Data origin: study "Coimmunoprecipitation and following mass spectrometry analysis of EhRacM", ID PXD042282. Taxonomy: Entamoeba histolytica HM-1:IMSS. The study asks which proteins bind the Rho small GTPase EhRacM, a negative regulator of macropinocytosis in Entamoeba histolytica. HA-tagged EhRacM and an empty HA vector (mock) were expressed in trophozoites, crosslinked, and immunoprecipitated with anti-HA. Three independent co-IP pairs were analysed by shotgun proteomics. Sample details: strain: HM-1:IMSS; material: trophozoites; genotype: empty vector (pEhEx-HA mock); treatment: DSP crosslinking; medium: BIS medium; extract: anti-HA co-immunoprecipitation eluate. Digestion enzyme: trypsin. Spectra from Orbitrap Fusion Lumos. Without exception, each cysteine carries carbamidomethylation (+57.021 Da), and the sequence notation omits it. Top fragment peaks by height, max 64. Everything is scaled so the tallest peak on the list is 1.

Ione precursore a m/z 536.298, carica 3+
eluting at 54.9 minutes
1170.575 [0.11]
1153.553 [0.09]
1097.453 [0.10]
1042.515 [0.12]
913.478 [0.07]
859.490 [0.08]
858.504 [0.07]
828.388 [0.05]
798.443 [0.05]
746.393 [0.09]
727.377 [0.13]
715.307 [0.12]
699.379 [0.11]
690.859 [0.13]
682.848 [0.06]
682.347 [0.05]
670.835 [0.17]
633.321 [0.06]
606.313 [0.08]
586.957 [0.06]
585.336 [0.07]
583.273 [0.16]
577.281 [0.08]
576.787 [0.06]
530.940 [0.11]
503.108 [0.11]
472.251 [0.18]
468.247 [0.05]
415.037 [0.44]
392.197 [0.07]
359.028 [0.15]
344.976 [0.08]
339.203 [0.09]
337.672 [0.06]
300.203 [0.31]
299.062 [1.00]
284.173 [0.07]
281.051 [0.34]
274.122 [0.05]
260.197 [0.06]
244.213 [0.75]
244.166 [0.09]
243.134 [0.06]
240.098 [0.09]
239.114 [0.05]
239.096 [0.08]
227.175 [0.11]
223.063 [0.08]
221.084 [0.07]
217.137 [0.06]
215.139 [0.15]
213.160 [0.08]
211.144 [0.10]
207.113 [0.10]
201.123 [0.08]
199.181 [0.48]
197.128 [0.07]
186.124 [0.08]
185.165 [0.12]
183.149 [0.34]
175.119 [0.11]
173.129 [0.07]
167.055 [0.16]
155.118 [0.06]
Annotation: 199.181 a2 | 227.175 b2 | 284.173 y2 | 339.203 int PIQ | 468.247 int PIQE | 472.251 y4 | 576.787 y10-H2O 2+ | 577.281 y10-NH3 2+ | 583.273 int PIQED | 585.336 y5 | 682.347 y6-NH3 | 690.859 y12 2+ | 699.379 y6 | 798.443 y7 | 913.478 y8 | 1042.515 y9 | 1153.553 y10-NH3 | 1170.575 y10
Top candidate: IIPIQEDVNISTHK
Confidence: 99%
Formula: C71H119N19O23
Monoisotopic mass: 1605.8726 Da
Explained intensity: 24%
Cleavages seen: 9 of 13
Taxon: Entamoeba histolytica
Observed mass: 1605.872 Da
Order taken from the database: P3-I4, S11-T12, H13-K14